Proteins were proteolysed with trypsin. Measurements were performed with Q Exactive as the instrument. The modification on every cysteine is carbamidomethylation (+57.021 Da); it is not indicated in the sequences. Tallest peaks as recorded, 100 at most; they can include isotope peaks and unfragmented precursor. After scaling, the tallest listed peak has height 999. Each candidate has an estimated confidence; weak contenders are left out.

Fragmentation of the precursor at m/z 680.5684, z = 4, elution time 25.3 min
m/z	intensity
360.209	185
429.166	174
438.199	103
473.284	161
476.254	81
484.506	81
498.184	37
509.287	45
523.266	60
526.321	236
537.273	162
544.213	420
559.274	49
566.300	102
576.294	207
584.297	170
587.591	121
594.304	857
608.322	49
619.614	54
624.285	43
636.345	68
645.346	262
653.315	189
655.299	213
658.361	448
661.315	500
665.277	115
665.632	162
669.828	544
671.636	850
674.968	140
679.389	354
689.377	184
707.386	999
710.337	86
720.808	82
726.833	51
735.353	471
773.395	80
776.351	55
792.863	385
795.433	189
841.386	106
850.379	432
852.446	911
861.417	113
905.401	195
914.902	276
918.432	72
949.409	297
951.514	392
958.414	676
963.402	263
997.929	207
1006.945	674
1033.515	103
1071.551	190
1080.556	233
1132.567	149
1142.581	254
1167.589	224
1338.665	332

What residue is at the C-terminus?
Arginine (R)

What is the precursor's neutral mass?
The calculation (m/z − 1.00728) × 4 returns 2718.244 Da.

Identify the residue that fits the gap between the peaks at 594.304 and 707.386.
Between the peaks lies a gap of 113.082, matching leucine or isoleucine (L/I), for which the residue mass is 113.084.

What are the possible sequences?
AHGTAVGLPSEDDMGNSEVGHNALGAGR, probability 0.99

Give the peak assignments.
473.284 y5; 476.254 y10++; 509.287 a6; 537.273 b6; 559.274 b12-H2O++; 576.294 b7-H2O; 584.297 y12++; 594.304 b7; 658.361 y7; 661.315 y14-NH3++; 669.828 y14++; 671.636 y20+++; 679.389 a8; 689.377 b8-H2O; 707.386 b8; 726.833 y15-NH3++; 735.353 y15++; 792.863 y16++; 795.433 y8; 850.379 y17++; 852.446 y9; 914.902 y18++; 949.409 y19-H2O++; 951.514 y10; 958.414 y19++; 997.929 y20-H2O++; 1006.945 y20++; 1080.556 y11; 1167.589 y12; 1338.665 y14

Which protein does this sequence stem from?
2,3-bisphosphoglycerate-independent phosphoglycerate mutase 1 (PGM1, O04499), residues 64 to 91; the same sequence is also encoded elsewhere (other genes: 2).

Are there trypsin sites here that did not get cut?
None.